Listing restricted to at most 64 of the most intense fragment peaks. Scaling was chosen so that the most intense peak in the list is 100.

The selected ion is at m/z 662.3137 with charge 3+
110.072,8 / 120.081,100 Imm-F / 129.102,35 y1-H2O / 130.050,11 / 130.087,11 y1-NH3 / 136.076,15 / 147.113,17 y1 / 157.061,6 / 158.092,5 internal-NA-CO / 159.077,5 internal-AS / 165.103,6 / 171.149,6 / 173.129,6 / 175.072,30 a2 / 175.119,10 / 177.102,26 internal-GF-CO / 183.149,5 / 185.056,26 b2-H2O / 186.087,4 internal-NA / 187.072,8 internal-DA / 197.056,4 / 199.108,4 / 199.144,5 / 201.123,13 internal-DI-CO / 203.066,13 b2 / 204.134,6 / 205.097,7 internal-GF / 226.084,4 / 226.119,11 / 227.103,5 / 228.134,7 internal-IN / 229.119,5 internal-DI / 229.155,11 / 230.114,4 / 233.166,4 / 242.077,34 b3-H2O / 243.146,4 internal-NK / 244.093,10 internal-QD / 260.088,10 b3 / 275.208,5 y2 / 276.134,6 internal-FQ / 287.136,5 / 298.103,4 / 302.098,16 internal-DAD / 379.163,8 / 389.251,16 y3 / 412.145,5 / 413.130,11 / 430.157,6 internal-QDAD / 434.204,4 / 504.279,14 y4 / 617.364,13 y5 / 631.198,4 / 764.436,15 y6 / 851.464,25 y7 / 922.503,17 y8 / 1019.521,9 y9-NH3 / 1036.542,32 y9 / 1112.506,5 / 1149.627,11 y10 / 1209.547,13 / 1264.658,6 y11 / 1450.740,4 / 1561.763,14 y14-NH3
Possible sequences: {"DSGFQDADINASFLDNKK": "99%"}
Chemical formula: C85H129N23O32
Monoisotopic mass: 1983.9174 Da
Cleavages seen: 13 of 17
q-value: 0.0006
Precursor neutral mass: 1983.919 Da

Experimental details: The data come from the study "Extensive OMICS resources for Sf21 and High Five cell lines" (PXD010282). Organisms in this study: Spodoptera frugiperda and Trichoplusia ni. Experimental condition: strain: Sf21; material: cells; extract: tryptic peptides, high pH reversed-phase prefractionated; method: MaxQuant Andromeda peak list, HCD FTMS. Digestion: trypsin. Peaks come from MaxQuant's processed lists, in which most multiply charged fragments are given as 1+.